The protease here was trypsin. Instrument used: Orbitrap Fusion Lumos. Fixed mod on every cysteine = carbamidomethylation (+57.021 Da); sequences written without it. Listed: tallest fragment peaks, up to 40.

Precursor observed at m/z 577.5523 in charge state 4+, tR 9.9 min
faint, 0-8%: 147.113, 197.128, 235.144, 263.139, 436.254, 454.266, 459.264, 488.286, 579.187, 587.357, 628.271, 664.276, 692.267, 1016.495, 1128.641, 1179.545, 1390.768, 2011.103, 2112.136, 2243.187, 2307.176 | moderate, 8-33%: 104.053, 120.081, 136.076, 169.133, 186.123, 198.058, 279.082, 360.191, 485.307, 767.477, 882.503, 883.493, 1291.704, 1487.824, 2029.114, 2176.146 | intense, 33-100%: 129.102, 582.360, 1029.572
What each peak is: 104.053 imm. M | 120.081 imm. F | 129.102 y1-H2O | 136.076 imm. Y | 147.113 y1 | 169.133 internal PV-CO | 186.123 internal GK | 197.128 internal PV | 235.144 internal VY-CO | 263.139 internal VY | 279.082 b2 | 360.191 internal PVY | 436.254 internal PPQL | 485.307 y4 | 488.286 internal KPVY | 579.187 b5 | 582.360 y5 | 628.271 b6-CH4SO | 664.276 a6 | 692.267 b6 | 767.477 y7 | 882.503 y8 | 1016.495 b9 | 1029.572 y9 | 1128.641 y10 | 1179.545 b10 | 1291.704 y11 | 1390.768 y12 | 1487.824 y13 | 2011.103 y18-H2O | 2029.114 y18 | 2307.176 p
Best hit: M(+15.99)MENGIKPVYVFDGKPPQLK
Estimated confidence: fair, 65%
Next best: MM(+15.99)ENGIKPVYVFDGKPPQLK, speculative, 35%
Too few site-determining ions to place the modification firmly.
Precursor neutral mass: 2306.180 Da